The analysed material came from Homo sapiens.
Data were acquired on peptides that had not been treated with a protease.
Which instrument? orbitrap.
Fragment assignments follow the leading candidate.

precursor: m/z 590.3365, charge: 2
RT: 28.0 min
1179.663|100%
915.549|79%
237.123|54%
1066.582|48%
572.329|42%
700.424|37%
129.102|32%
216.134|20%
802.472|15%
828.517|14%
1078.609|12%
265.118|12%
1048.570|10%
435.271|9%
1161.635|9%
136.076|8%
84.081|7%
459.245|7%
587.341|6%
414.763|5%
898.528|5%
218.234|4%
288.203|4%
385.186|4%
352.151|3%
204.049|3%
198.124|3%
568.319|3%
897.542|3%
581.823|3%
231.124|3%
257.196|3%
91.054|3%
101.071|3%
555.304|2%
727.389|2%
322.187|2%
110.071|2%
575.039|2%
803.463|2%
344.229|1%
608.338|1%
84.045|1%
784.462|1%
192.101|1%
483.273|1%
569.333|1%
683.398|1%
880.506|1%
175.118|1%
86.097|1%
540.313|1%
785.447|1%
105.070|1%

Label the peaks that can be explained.
ion	m/z
K-17 immonium	84.08
L/I immonium	86.10
H immonium	110.07
Y immonium	136.08
internal-SK-18	198.12
internal-SK	216.13
a2	237.12
internal-KK	257.20
b2	265.12
y2	288.20
internal-SKK	344.23
b3	352.15
y6^2	414.76
y3	435.27
y4-17	555.30
internal-KHFR	569.33
y4	572.33
prec-17^2	581.82
b5	608.34
y5-17	683.40
y5	700.42
b6-18	727.39
y6	828.52
y7-18	897.54
y7-17	898.53
y7	915.55
b8	1048.57
y8	1078.61
prec	1179.66

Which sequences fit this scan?
TYSKKHFRI (0.99)

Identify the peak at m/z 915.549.
What appears at m/z 915.549 is y7, namely the last 7 residues (SKKHFRI), charge 1+.

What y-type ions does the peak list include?
y2, y3, y4, y5, y6, y7 and y8.